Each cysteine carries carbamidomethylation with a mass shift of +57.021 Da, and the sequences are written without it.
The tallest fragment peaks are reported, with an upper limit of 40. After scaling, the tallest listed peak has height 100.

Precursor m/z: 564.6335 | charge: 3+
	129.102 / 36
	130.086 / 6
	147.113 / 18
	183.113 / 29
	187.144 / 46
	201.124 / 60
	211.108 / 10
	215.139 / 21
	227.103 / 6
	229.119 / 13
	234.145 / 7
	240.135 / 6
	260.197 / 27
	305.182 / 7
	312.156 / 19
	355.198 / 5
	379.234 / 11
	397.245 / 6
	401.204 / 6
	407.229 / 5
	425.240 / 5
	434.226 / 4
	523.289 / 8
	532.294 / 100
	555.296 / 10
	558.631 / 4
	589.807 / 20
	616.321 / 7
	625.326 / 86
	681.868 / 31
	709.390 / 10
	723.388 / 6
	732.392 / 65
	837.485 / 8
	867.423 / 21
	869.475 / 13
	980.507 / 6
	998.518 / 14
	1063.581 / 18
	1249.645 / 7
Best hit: EVTIADPEKFKEASK, 99%
Modified residues: none
Elemental formula: C75H122N18O26
Calculated monoisotopic mass: 1690.8778 Da
Precursor error: +0.5 ppm
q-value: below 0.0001
Taxon: Sulfurospirillum multivorans
Neutral mass: 1690.879 Da
Residues whose order the peaks leave open: E1-V2, P7-E8, F10-K11
Assigned peaks:
  129.102 y1-18
  130.086 y1-17
  147.113 y1
  187.144 internal-TI-28
  201.124 a2
  211.108 b2-18
  215.139 internal-TI
  227.103 internal-PE
  229.119 b2
  234.145 y2
  305.182 y3
  312.156 b3-18
  355.198 y6^2
  401.204 internal-TIAD
  425.240 b4-18
  434.226 y4
  523.289 y9-18^2
  532.294 y9^2
  558.631 prec-18^3
  589.807 y10^2
  616.321 y11-18^2
  625.326 y11^2
  681.868 y12^2
  709.390 y6
  723.388 y13-18^2
  732.392 y13^2
  837.485 y7
  1063.581 y9
  1249.645 y11

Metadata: Organisms in this study: Sulfurospirillum multivorans and Sulfurospirillum cavolei NBRC 109482. Proteomics of Sulfurospirillum multivorans and Sulfurospirillum cavolei to study fermentative hydrogen production. Cells were grown on pyruvate alone (fermentation) or pyruvate with fumarate as electron acceptor (respiration), and their proteomes were compared to identify the hydrogenase and enzymes involved in fermentation. Conditions of this sample: material: cells; extract: crude extract, short SDS gel cleanup. The protein sample was treated with trypsin for digestion. The mass spectrometer used was Orbitrap Fusion, with HCD as the fragmentation method.